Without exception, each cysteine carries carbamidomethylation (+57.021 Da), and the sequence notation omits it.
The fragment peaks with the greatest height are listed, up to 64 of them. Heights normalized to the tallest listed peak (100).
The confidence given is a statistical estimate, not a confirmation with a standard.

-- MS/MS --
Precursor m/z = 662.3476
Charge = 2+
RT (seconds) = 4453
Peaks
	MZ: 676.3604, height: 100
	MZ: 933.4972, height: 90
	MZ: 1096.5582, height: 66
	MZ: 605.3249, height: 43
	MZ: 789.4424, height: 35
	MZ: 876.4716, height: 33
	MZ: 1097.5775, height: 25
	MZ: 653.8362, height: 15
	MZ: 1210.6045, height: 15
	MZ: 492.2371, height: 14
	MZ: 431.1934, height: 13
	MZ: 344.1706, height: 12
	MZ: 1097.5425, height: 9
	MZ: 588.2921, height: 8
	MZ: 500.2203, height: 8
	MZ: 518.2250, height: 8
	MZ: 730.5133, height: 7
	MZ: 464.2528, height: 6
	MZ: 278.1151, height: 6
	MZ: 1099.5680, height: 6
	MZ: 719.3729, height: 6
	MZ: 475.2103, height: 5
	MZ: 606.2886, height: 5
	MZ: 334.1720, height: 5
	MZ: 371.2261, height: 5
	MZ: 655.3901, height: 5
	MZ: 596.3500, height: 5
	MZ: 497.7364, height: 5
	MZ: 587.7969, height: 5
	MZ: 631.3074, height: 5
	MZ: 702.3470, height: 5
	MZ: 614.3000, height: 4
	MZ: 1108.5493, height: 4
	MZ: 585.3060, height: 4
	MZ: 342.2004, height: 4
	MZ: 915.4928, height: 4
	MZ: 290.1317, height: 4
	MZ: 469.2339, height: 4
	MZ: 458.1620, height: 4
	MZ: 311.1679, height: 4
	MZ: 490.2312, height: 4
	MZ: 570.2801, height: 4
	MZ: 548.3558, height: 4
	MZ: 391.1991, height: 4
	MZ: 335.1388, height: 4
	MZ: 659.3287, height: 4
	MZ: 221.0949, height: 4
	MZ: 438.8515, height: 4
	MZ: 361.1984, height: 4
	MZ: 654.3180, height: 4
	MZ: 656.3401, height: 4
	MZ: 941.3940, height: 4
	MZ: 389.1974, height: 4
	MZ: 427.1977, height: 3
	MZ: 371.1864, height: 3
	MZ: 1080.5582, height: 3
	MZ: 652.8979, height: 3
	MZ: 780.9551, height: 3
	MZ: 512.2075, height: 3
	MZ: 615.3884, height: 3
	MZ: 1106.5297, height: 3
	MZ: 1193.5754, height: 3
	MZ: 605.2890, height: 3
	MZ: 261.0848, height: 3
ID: LNYGSIALMWR (0.99)
Molecular formula: C61H94N16O15S
Monoisotopic mass: 1322.6805 Da
Matched intensity: 72%
Cleavages seen: 9 of 10
Assignments: {"278.1151": "int NY", "344.1706": "y2-NH3", "361.1984": "y2", "391.1991": "b3", "431.1934": "b4-NH3", "475.2103": "y3-NH3", "492.2371": "y3", "518.2250": "b5-NH3", "588.2921": "y4-NH3", "605.3249": "y4", "631.3074": "b6-NH3", "653.8362": "p-NH3++", "659.3287": "y5-NH3", "676.3604": "y5", "702.3470": "b7-NH3", "719.3729": "b7", "789.4424": "y6", "876.4716": "y7", "915.4928": "y8-H2O", "933.4972": "y8", "1096.5582": "y9", "1193.5754": "y10-NH3", "1210.6045": "y10"}

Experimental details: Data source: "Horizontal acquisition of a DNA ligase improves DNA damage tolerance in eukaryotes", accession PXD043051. Sample organism: Adineta vaga. Conditions of this sample: material: whole animal soluble protein extract. Protease: trypsin. MS/MS acquired on timsTOF Pro.